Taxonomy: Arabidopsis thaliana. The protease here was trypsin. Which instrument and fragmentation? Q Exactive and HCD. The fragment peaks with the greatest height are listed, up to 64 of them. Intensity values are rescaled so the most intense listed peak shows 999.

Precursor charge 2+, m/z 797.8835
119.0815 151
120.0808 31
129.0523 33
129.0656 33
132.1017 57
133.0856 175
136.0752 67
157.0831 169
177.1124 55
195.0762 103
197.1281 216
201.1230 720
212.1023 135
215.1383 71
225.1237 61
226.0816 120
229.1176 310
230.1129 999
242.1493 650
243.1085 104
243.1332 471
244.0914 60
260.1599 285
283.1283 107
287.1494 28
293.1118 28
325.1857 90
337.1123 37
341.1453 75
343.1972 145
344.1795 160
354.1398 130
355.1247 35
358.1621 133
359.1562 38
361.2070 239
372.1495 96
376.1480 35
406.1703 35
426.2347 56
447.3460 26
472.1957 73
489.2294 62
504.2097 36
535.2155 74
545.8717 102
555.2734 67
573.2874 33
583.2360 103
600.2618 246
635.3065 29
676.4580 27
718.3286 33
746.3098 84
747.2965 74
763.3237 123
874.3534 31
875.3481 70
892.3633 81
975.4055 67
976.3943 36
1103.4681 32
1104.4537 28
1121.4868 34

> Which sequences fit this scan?
DIENQYETQITQI - 0.99

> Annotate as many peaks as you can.
230.11: int TQ, 201.12: a2, 242.15: y2-H2O, 243.13: y2-NH3, 229.12: b2, 260.16: y2, 600.26: b5, 361.21: y3, 197.13: int IT-H2O, 344.18: y3-NH3, 343.20: y3-H2O, 212.10: int TQ-H2O, 358.16: b3, 354.14: int ENQ-H2O, 763.32: b6, 226.08: int EN-H2O, 243.11: int NQ, 583.24: b5-NH3, 372.15: int ENQ, 892.36: b7, 341.15: int ETQ-H2O, 535.22: int ENQY, 215.14: int IT, 136.08: immonium Y, 975.41: b8-H2O, 244.09: int EN, 132.10: y1, 359.16: int ETQ, 976.39: b8-NH3, 406.17: int NQY, 1103.47: b9-H2O, 874.35: b7-H2O, 293.11: int YE, 1104.45: b9-NH3

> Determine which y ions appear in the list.
y1, y2 and y3.

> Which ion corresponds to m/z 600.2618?
mz=600.2618; ion=b5; description=the first 5 residues (DIENQ), charge 1+